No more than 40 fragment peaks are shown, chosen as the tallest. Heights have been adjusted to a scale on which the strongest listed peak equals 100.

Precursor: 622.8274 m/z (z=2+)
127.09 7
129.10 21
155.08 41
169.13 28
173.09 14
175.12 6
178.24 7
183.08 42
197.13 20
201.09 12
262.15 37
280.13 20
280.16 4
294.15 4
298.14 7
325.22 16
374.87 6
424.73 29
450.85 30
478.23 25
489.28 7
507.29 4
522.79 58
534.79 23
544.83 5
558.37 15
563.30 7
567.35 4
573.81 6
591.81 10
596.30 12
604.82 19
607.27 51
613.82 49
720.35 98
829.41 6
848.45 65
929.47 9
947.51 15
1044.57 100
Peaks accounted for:
169.13 PV-CO internal
173.09 a2
175.12 y1
183.08 b2-H2O
197.13 PV internal
201.09 b2
262.15 y2
280.13 b3-H2O
298.14 b3
325.22 PVK internal
424.73 y7(2+)
478.23 y4
507.29 b5-H2O
522.79 y9(2+)
567.35 PVKIE internal
607.27 y5
613.82 parent-H2O(2+)
720.35 y6
848.45 y7
947.51 y8
1044.57 y9
Peptide call: (ac)-GTPVKIESESR
Est. probability: 0.90
Also possible: nothing close
Matched intensity: 75%
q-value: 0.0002
Order not shown by the fragments: G1-T2, S8-E9

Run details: This sample is of Prevotella intermedia ATCC 25611 = DSM 20706 origin. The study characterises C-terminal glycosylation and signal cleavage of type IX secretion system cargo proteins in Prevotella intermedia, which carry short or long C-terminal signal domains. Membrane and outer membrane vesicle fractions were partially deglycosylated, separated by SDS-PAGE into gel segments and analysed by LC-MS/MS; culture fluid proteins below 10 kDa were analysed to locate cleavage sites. Conditions of this sample: strain: ATCC 25611; medium: brain-heart infusion and tryptic soy broth with hemin, vitamin K and cysteine; time: 24 h growth. Cleavage enzyme: trypsin. Instrument = Orbitrap Fusion Lumos.